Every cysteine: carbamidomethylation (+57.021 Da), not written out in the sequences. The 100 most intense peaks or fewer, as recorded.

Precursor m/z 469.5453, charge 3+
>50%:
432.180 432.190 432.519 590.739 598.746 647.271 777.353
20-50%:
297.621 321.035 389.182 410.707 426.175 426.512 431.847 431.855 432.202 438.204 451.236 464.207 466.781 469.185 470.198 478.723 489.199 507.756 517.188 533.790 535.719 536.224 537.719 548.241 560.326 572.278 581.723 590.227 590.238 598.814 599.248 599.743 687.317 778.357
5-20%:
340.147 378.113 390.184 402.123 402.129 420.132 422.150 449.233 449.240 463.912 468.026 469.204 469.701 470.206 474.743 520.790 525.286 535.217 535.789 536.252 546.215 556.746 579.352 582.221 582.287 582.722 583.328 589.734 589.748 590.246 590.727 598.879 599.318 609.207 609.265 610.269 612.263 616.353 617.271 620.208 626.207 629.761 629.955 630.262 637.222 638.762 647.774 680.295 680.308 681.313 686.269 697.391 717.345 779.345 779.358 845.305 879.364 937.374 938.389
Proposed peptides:
* LPQMCPACHHR, probability 0.99
PTMs: only the fixed ones | Theoretical neutral mass: 1405.6166 Da | Bonds covered: 8 of 10 | Measured neutral mass: 1405.614 Da | Order taken from the database: Q3-M4, H10-R11
Explained peaks:
449.24: y_3
609.27: y_4
680.31: y_5
777.35: y_6
389.18: y_6^2+
937.37: y_7
598.75: y_9^2+
647.27: y_10^2+
431.85: y_10^3+
548.24: b_9^2+
432.20: y_3-NH3
590.24: y_9-NH3^2+
638.76: y_10-NH3^2+
612.26: b_5-H2O
517.19: internal-PQMC
432.18: y_10^3+ isotope
599.25: y_9^2+ isotope
647.77: y_10^2+ isotope
778.36: y_6 isotope
779.36: y_6 2nd isotope

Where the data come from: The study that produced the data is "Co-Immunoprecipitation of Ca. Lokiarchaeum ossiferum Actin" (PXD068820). Origin (species): Candidatus Lokiarchaeum ossiferum. Experimental condition: material: formaldehyde-crosslinked cell lysate; treatment: anti-Lokiactin antibody pull-down; extract: immunoprecipitation, on-bead digest. The digest was prepared with trypsin. The mass spectrometer used for acquisition was timsTOF HT.